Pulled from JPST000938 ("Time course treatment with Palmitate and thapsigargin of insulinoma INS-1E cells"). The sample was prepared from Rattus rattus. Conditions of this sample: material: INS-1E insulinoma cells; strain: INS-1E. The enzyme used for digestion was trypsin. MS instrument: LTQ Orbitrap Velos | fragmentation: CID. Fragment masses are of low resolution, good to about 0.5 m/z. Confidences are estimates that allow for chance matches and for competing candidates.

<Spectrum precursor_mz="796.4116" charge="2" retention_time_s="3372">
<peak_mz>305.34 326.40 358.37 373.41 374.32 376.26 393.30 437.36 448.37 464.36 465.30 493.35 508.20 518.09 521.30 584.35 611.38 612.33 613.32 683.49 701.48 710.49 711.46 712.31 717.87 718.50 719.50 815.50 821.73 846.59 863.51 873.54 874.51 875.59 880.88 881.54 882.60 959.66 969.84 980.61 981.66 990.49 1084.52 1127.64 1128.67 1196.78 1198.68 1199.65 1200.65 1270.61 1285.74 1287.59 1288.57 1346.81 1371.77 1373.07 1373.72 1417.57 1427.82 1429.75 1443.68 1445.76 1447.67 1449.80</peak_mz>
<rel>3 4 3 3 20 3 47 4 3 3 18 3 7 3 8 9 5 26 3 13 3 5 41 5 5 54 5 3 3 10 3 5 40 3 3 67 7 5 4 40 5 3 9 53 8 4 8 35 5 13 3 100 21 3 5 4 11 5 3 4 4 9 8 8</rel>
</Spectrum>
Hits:
1. (itraq8)-C(cam)FVYPLDFAR (99%)
Modifications: an iTRAQ 8-plex tag on the N-terminus and carbamidomethylation on C1
Formula: C68[13C]7H110N17[15N]O18S
Theoretical neutral mass: 1590.8171 Da
Error: -5.3 ppm
Precursor neutral mass: 1590.809 Da
Peptide ends: one end was not made by the enzyme
Residues whose order the peaks leave open: P5-L6, A9-R10
Ions assigned: y3-NH3 376.26, y3 393.30, a1 437.36, b1 465.30, y4 508.20, a2 584.35, b2 612.33, b2 isotope 613.32, a3 683.49, y6-NH3 701.48, b3 711.46, b3 isotope 712.31, y6 718.50, y6 isotope 719.50, a4 846.59, y7-H2O 863.51, b4 874.51, b4 isotope 875.59, y7 881.54, y7 isotope 882.60, y8 980.61, y8 isotope 981.66, b6 1084.52, y9 1127.64, y9 isotope 1128.67, b7 1199.65, b7 isotope 1200.65, b8 1346.81